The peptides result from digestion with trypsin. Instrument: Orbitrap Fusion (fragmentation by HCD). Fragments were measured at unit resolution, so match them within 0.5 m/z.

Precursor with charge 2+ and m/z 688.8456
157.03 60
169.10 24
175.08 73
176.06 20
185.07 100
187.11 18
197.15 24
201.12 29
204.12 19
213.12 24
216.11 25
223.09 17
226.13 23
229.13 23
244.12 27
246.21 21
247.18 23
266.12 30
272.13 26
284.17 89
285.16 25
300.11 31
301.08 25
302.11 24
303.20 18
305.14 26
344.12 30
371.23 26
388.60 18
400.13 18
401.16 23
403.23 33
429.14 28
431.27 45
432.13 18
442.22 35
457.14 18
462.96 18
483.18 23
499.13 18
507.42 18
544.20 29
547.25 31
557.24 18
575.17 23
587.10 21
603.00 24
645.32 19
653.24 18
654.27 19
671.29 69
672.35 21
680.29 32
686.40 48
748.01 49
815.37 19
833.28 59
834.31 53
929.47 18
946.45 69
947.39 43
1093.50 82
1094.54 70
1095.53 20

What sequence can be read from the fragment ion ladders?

The neutral mass calculated from the precursor m/z 688.8456 and charge 2+ is 1375.677 Da.

In the y series, reading runs from the C-terminus and begins at water plus a proton (19.018):
y2 204.12: +185.10 = perhaps A + N, or G + K/Q (order unknown)
y3 305.14: +101.02 = T
y4 442.22: +137.08 = H
y5 557.24: +115.02 = D
y6 686.40: +129.16 = E
y7 833.28: +146.88 = F
y8 946.45: +113.17 = L/I
y9 1093.50: +147.05 = F
Remaining mass between the last y ion and MH+: 283.18 = perhaps P + W (order unknown)

b ions: N-terminus first, starting mass one proton (1.007):
b2 185.07: +184.06 = perhaps A + L/I, or P + S (order unknown)
b3 284.17: +99.10 = V
b4 431.27: +147.10 = F
b5 544.20: +112.93 = L/I

These steps get as far as <184.06>VFLFEDHT<185.10>, leaving the gaps open. L = Leu or Ile.

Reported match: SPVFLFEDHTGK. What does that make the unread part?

- SP: calculated 184.085, observed 184.06
- GK: calculated 185.116, observed 185.10
Whole peptide: calculated 1375.677 Da, measured 1375.677.

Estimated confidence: 0.99
Interpreted peaks: 157.03 -> a2, 185.07 -> b2, 187.11 -> y2-NH3, 204.12 -> y2, 266.12 -> b3-H2O, 284.17 -> b3, 305.14 -> y3, 344.12 -> y6 2+, 403.23 -> a4, 431.27 -> b4, 432.13 -> b4 13C, 442.22 -> y4, 544.20 -> b5, 547.25 -> y9 2+, 557.24 -> y5, 645.32 -> y11 2+, 680.29 -> precursor-H2O 2+, 686.40 -> y6, 815.37 -> y7-H2O, 833.28 -> y7, 946.45 -> y8, 947.39 -> y8 13C, 1093.50 -> y9, 1094.54 -> y9 13C